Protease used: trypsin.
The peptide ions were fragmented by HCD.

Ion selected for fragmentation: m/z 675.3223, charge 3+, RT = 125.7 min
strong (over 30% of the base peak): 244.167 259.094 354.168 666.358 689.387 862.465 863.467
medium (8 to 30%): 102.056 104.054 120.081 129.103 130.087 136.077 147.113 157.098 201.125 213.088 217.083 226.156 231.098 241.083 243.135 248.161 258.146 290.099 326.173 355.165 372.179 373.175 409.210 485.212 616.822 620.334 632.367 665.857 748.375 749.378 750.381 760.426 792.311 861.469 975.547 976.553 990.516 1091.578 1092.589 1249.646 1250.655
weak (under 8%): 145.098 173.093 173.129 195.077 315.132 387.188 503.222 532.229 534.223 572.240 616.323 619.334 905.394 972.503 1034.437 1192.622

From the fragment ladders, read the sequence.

A neutral mass of 2022.945 Da follows from the precursor at m/z 675.3223 with charge 3+.

From the C-terminus, the y series, with water plus one proton (19.018) as its origin:
y1 147.113: +128.095 = K
y2 244.167: +97.054 = P
y? 632.367: +388.200 = residues left unassigned
y? 689.387: +57.020 = G
y? 760.426: +71.039 = A
y? 861.469: +101.043 = T
y? 990.516: +129.047 = E
From the last y ion to the intact peptide (MH+): 1033.44 = residues left unassigned

b fragments, read from the N-terminus, starting with one proton (1.007):
b2 259.094: +258.087 = maybe E + E
b3 372.179: +113.085 = L/I
b4 503.222: +131.043 = M
b? 792.311: +289.089 = a mass that would fit C(+57.02) + E
b? 905.394: +113.083 = L/I
b? 1034.437: +129.043 = E

Partial sequence: [258.087 Da]LM[289.089 Da]LEETAG[388.200 Da]PK. I and L are not distinguished.

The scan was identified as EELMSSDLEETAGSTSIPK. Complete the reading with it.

258.087: EE, 258.085 by calculation
289.089: SSD, 289.091 by calculation
388.200: STSI, 388.196 by calculation
Calculated mass 2022.930 Da; observed 2022.945 Da.

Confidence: 99%
Interpreted peaks: 102.056 (a1+) | 104.054 (Imm-M) | 129.103 (y1-H2O+) | 130.087 (y1-NH3+) | 145.098 (int TA-CO) | 147.113 (y1+) | 173.093 (int TA) | 173.129 (int SI-CO) | 201.125 (int SI) | 226.156 (y2-H2O+) | 231.098 (a2+) | 241.083 (b2-H2O+) | 243.135 (int EL) | 244.167 (y2+) | 259.094 (b2+) | 290.099 (int SSD) | 354.168 (b3-H2O+) | 372.179 (b3+) | 485.212 (b4-H2O+) | 503.222 (b4+) | 572.240 (b5-H2O+) | 616.822 (y12++) | 632.367 (y6+) | 689.387 (y7+) | 760.426 (y8+) | 792.311 (b7+) | 861.469 (y9+) | 905.394 (b8+) | 972.503 (y10-H2O+) | 990.516 (y10+) | 1034.437 (b9+)